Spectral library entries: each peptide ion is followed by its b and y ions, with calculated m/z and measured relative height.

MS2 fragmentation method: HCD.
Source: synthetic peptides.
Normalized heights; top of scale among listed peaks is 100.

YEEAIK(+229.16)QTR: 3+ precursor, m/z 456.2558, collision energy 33
602.348 57 "y8++"
537.827 100 "y7++"
493.193 1 "b4"
473.306 32 "y6++"
437.787 13 "y5++"
422.156 2 "b3"
404.225 4 "y3"
381.245 14 "y4++"
293.113 17 "b2"
276.167 3 "y2"
175.119 7 "y1"

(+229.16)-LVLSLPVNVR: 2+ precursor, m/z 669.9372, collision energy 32
1164.755 14 "b9"
1065.687 15 "b8"
996.620 83 "y9"
951.644 16 "b7"
897.552 71 "y8"
852.576 3 "b6"
784.468 52 "y7"
755.523 72 "b5"
697.436 16 "y6"
642.439 39 "b4"
584.352 38 "y5"
555.407 40 "b3"
487.299 1 "y4"
442.323 83 "b2"
388.230 3 "y3"
343.254 100 "b1"
274.187 7 "y2"
175.119 42 "y1"

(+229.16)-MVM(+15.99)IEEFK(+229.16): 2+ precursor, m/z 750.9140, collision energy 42
894.513 22 "y5"
849.441 12 "b5"
781.429 43 "y4"
720.399 4 "b4"
652.387 45 "y3"
607.315 15 "b3"
523.344 63 "y2"
460.279 53 "b2"
376.276 94 "y1"
361.211 100 "b1"

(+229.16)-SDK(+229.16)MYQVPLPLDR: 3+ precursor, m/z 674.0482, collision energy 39
1310.718 3 "b7"
1231.650 1 "y10"
1211.649 3 "b6"
1100.610 4 "y9"
1083.591 1 "b5"
937.547 6 "y8"
923.513 7 "b12++"
920.528 3 "b4"
852.471 1 "y12++"
809.488 8 "y7"
794.958 11 "y11++"
760.931 10 "b9++"
710.420 54 "y6"
704.389 6 "b8++"
655.863 49 "b7++"
613.367 4 "y5"
606.328 100 "b6++"
550.809 8 "y9++"
542.299 30 "b5++"
500.283 21 "y4"
460.767 18 "b4++"
432.229 23 "b2"
403.230 1 "y3"
395.247 11 "b3++"
317.202 4 "b1"
290.146 3 "y2"
175.119 72 "y1"